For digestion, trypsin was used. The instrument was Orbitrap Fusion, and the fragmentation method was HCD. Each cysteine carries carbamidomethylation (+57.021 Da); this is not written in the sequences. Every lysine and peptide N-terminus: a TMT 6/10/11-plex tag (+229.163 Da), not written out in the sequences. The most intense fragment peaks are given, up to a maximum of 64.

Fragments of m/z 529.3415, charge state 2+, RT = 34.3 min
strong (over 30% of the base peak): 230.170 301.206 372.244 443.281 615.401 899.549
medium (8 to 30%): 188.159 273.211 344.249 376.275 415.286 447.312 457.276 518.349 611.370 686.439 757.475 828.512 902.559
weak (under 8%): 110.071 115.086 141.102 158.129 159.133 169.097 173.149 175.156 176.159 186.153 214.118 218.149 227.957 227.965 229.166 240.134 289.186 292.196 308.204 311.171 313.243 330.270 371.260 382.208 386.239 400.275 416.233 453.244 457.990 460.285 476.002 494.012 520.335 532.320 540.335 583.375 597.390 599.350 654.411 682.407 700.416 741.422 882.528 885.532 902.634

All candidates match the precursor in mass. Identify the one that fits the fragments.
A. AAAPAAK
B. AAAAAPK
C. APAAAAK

AAAPAAK (A).

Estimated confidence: almost certain
Peak labels:
m/z 141.102: int AP-CO
m/z 169.097: int AP
m/z 230.170: cleaved tag
m/z 240.134: int AAP
m/z 273.211: a1
m/z 301.206: b1
m/z 308.204: y4^2
m/z 311.171: int AAPA
m/z 344.249: a2
m/z 372.244: b2
m/z 376.275: y1
m/z 415.286: a3
m/z 443.281: b3
m/z 447.312: y2
m/z 518.349: y3
m/z 520.335: precursor-H2O^2
m/z 540.335: b4
m/z 583.375: a5
m/z 597.390: y4-H2O
m/z 611.370: b5
m/z 615.401: y4
m/z 654.411: a6
m/z 682.407: b6
m/z 686.439: y5
m/z 757.475: y6